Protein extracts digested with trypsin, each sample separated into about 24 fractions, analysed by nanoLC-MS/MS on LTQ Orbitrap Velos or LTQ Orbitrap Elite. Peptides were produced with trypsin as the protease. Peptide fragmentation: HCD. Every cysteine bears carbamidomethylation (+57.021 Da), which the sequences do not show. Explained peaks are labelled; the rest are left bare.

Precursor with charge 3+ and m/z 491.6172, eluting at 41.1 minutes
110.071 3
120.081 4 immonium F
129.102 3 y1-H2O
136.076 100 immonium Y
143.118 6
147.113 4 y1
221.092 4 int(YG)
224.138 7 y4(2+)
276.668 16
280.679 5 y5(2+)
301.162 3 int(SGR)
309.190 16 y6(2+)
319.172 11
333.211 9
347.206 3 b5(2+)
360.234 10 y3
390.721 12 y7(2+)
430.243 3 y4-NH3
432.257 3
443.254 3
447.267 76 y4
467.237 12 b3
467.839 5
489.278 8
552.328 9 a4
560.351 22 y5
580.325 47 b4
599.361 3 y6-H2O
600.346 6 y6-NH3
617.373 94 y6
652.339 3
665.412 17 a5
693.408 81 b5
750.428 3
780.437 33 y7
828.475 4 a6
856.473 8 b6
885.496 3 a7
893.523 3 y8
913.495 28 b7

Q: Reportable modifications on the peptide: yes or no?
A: No reportable modification.

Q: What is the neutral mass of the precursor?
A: The expression (m/z − 1.00728) × 3 evaluates to 1471.830 Da.

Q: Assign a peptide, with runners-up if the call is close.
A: YRFLLYGLSGRK - confident

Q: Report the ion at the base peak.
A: m/z: 136.076 | Ion: immonium Y | Description: the immonium ion of tyrosine

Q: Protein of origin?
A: Tenascin-X (TNXB, P22105), residues 3419 to 3430.

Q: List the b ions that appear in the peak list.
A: b3, b4, b5, b6 and b7.

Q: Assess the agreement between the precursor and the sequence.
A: The deviation from the calculated m/z of 491.6173 is -0.1 ppm.